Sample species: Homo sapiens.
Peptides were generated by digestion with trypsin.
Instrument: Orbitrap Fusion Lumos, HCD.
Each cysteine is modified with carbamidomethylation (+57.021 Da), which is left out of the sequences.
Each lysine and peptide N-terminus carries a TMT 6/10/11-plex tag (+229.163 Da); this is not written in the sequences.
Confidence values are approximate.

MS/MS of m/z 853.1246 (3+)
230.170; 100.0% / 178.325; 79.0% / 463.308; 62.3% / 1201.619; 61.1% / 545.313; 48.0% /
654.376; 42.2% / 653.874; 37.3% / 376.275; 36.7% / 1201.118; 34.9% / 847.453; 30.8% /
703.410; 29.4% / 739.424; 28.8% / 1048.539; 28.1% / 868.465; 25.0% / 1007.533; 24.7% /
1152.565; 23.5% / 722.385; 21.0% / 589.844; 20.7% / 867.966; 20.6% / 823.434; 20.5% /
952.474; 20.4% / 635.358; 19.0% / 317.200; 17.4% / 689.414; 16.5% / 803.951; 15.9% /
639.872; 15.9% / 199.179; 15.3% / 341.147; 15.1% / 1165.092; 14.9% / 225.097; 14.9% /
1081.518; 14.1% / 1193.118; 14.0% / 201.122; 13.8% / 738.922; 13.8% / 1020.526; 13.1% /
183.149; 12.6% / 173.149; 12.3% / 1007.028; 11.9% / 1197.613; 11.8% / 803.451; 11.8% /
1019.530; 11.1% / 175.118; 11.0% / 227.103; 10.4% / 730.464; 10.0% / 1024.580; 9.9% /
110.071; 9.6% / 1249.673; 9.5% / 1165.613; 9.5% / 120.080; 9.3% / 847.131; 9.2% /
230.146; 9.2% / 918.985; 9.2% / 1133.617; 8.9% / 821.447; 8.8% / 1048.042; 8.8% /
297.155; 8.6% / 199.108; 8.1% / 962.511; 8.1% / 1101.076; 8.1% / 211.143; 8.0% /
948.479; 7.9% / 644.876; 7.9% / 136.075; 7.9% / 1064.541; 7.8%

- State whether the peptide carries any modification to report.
  No, none.

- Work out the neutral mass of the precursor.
  In daltons, 2556.352, from (m/z − 1.00728) × 3.

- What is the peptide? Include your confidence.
  SLDFKEQVAEETSGDSK
Match probability: 99%

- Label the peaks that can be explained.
  m/z 120.080: Imm-F
m/z 230.170: cleaved tag
m/z 317.200: b1
m/z 376.275: y1
m/z 463.308: y2
m/z 545.313: b3
m/z 589.844: b6^2
m/z 635.358: y4
m/z 644.876: b7-H2O^2
m/z 653.874: b7^2
m/z 654.376: b7^2 M+1
m/z 703.410: b8^2
m/z 722.385: y5
m/z 738.922: b9^2
m/z 803.451: b10^2
m/z 803.951: b10^2 M+1
m/z 823.434: y6
m/z 847.131: parent-H2O^3
m/z 847.453: parent-NH3^3
m/z 867.966: b11^2
m/z 868.465: b11^2 M+1
m/z 952.474: y7
m/z 1007.028: y14^2
m/z 1007.533: y14^2 M+1
m/z 1048.042: b15^2
m/z 1064.541: y15^2
m/z 1081.518: y8
m/z 1152.565: y9

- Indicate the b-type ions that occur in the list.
  b1, b3, b6, b7, b8, b9, b10, b11 and b15.